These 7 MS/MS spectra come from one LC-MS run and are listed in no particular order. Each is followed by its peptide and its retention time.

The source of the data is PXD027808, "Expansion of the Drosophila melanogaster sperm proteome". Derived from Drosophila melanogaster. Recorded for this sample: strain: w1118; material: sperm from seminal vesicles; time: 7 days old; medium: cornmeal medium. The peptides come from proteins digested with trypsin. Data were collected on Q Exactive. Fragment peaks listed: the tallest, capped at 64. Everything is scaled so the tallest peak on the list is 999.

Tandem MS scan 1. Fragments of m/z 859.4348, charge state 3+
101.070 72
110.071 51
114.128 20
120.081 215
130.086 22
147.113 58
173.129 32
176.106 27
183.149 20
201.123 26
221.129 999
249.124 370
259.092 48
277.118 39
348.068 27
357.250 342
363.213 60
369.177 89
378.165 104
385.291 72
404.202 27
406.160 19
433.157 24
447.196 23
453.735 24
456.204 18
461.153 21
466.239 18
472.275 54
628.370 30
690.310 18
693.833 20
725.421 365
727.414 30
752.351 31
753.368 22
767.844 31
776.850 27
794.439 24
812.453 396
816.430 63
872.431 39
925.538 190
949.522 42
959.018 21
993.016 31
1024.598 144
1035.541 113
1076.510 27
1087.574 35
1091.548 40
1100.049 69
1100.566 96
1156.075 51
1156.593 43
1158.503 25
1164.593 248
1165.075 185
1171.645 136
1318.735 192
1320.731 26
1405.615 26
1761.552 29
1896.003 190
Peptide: TFEESSPETHIFFVLSPGVDPLK
P(correct): 99%
Fragment ions: {"y1": 147.113, "y3": 357.250, "y4": 472.275, "y6": 628.370, "y7": 725.421, "y7(2+)": 363.213, "y8": 812.453, "y9": 925.538, "y10": 1024.598, "y12": 1318.735, "y17": 1896.003, "y19(2+)": 1035.541, "y20(2+)": 1100.049, "y21(2+)": 1164.593, "b2": 249.124, "b3": 378.165, "b12": 1405.615, "b13(2+)": 776.850, "y1-17": 130.086, "y8-18": 794.439, "y20-17(2+)": 1091.548, "y21-17(2+)": 1156.075, "b13-18(2+)": 767.844, "a2": 221.129, "int(LS-28)": 173.129, "int(LS)": 201.123, "int(EE)": 259.092, "int(FE)": 277.118, "int(PGVD)": 369.177, "int(FEE)": 406.160, "int(EESS)": 433.157, "imm(H)": 110.071, "imm(F)": 120.081}
Retention time: 88.1 min

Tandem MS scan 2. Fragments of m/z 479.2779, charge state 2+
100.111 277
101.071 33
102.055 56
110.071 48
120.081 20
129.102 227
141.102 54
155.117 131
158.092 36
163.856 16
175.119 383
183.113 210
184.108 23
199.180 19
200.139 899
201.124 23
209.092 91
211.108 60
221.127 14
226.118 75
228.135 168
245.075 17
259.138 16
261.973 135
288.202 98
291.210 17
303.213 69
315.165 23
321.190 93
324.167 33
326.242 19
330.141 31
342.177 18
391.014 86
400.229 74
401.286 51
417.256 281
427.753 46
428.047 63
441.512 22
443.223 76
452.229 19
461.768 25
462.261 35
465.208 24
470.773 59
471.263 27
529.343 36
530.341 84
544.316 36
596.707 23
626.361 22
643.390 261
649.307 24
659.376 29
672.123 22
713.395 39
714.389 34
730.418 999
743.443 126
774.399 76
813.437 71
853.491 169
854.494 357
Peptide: NLSNQIIR
P(correct): 99%
Fragment ions: {"y1": 175.119, "y2": 288.202, "y3": 401.286, "y4": 529.343, "y5": 643.390, "y6": 730.418, "b2": 228.135, "b3": 315.165, "y1-17": 158.092, "y5-17": 626.361, "y6-17": 713.395, "b2-17": 211.108, "a2": 200.139, "int(LS-18)": 183.113, "int(LS)": 201.124, "int(SNQ)": 330.141, "int(LSNQ)": 443.223, "imm(Q)": 101.071}
Retention time: 46.6 min

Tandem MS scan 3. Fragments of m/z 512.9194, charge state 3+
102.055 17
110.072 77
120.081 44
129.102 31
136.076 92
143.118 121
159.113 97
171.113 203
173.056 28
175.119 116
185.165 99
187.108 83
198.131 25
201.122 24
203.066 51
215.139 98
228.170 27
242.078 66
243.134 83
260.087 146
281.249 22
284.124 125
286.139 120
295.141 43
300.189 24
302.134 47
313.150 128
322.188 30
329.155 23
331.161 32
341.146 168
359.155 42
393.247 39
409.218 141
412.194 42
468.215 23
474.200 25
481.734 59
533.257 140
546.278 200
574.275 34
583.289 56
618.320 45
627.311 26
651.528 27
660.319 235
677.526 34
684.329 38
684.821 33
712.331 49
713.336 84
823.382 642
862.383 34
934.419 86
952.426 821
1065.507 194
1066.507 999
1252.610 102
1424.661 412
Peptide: LGDSVIEYNHSFR
P(correct): 99%
Fragment ions: {"y1": 175.119, "y2": 322.188, "y3": 409.218, "y4": 546.278, "y5": 660.319, "y6": 823.382, "y6(2+)": 412.194, "y7": 952.426, "y8": 1065.507, "y8(2+)": 533.257, "y12(2+)": 712.331, "b2": 171.113, "b3": 286.139, "y7-18": 934.419, "y9-17(2+)": 574.275, "a2": 143.118, "int(SV-28)": 159.113, "int(GD)": 173.056, "int(SV)": 187.108, "int(DS)": 203.066, "int(IE-28)": 215.139, "int(GDS-18)": 242.078, "int(IE)": 243.134, "int(GDS)": 260.087, "int(DSV-18)": 284.124, "int(SVI)": 300.189, "int(DSV)": 302.134, "int(GDSV)": 359.155, "imm(E)": 102.055, "imm(H)": 110.072, "imm(F)": 120.081, "imm(Y)": 136.076}
Retention time: 55.7 min

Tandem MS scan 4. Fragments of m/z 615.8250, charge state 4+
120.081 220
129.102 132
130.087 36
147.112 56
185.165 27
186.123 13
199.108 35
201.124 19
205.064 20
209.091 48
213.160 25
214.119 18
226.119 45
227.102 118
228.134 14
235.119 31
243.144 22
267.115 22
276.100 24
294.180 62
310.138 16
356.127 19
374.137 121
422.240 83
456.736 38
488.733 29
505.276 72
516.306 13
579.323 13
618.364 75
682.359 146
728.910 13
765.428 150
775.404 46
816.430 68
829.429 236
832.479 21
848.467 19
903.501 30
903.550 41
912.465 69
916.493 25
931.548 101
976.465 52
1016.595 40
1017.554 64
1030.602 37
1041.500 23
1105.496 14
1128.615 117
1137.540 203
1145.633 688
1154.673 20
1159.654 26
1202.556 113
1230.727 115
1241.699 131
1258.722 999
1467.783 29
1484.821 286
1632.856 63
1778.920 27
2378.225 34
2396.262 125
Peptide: NKKPHLNVVDLPEM[+15.9949]FLM[+15.9949]GAFK
P(correct): 99%
Fragment ions: {"y1": 147.112, "y2": 294.180, "y4": 422.240, "y6": 682.359, "y7": 829.429, "y8": 976.465, "y8(2+)": 488.733, "y9": 1105.496, "y10": 1202.556, "b2": 243.144, "b3(2+)": 186.123, "b7": 832.479, "b8": 931.548, "b9": 1030.602, "b10": 1145.633, "b11": 1258.722, "b13": 1484.821, "b14(2+)": 816.430, "b15": 1778.920, "y1-18": 129.102, "y1-17": 130.087, "y5-64": 505.276, "y6-64": 618.364, "y7-64": 765.428, "y8-64": 912.465, "y8-64(2+)": 456.736, "y9-64": 1041.500, "b2-17": 226.119, "b10-17": 1128.615, "b11-17": 1241.699, "b13-17": 1467.783, "a8": 903.550, "a11": 1230.727, "int(PE-28)": 199.108, "int(M[+15.9949]G)": 205.064, "int(PE-18)": 209.091, "int(NV)": 214.119, "int(PE)": 227.102, "int(LN)": 228.134, "int(PH)": 235.119, "int(M[+15.9949]GA)": 276.100, "int(PEM[+15.9949]-18)": 356.127, "int(PEM[+15.9949])": 374.137, "imm(F)": 120.081}
Retention time: 91.3 min

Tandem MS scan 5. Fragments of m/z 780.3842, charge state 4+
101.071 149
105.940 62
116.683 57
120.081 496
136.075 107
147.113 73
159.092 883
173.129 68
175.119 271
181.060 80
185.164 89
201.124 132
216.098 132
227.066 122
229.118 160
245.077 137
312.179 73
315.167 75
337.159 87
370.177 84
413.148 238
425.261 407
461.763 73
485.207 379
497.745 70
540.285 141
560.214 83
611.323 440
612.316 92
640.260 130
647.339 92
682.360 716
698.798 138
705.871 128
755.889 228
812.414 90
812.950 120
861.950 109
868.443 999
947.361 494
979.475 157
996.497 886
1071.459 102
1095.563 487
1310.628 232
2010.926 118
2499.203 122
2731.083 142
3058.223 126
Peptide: EDWFQDHPNQVVLTVSQVQWAADIHR
P(correct): 99%
Fragment ions: {"y1": 175.119, "y2": 312.179, "y3": 425.261, "y4": 540.285, "y5": 611.323, "y6": 682.360, "y7": 868.443, "y8": 996.497, "y9": 1095.563, "y10(2+)": 612.316, "y13(2+)": 755.889, "b2": 245.077, "b11(2+)": 698.798, "y8-17": 979.475, "b2-18": 227.066, "b3-18": 413.148, "b4-18": 560.214, "b10-18(2+)": 640.260, "int(TV-28)": 173.129, "int(TV)": 201.124, "int(SQ)": 216.098, "int(DI)": 229.118, "int(VSQ)": 315.167, "imm(Q)": 101.071, "imm(F)": 120.081, "imm(W)": 159.092}
Retention time: 83.5 min

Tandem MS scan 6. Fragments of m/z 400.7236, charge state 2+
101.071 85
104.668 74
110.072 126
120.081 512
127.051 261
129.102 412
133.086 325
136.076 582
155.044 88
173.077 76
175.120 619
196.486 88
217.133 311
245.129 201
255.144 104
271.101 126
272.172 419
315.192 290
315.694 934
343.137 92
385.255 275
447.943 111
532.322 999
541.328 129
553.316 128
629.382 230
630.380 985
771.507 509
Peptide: GNPFIPR
P(correct): 99%
Fragment ions: {"y1": 175.120, "y2": 272.172, "y3": 385.255, "y4": 532.322, "y5": 629.382, "y5(2+)": 315.192, "y2-17": 255.144, "b2-17": 155.044, "imm(F)": 120.081}
Retention time: 52.9 min

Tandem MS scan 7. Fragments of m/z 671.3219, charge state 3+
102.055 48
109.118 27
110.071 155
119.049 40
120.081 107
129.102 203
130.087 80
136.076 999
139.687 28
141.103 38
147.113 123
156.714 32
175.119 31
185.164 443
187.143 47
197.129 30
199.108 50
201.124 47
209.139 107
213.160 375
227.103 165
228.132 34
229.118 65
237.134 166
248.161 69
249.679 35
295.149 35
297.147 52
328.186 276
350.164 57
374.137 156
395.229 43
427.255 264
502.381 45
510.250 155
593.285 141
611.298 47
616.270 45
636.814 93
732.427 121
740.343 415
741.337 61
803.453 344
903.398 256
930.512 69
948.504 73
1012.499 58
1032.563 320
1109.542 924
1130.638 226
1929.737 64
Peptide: HVMAATEYPEM[+15.9949]LEVFTK
P(correct): 99%
Fragment ions: {"y1": 147.113, "y2": 248.161, "y3": 395.229, "y8": 1012.499, "y9": 1109.542, "y10(2+)": 636.814, "b2": 237.134, "b5": 510.250, "b6": 611.298, "b7": 740.343, "b8": 903.398, "y1-18": 129.102, "y1-17": 130.087, "y8-64": 948.504, "b3-18": 350.164, "b6-18": 593.285, "b6-18(2+)": 297.147, "a2": 209.139, "int(PE-28)": 199.108, "int(EV-28)": 201.124, "int(PE)": 227.103, "int(EV)": 229.118, "int(PEM[+15.9949])": 374.137, "imm(E)": 102.055, "imm(H)": 110.071, "imm(F)": 120.081, "imm(Y)": 136.076}
Retention time: 69.3 min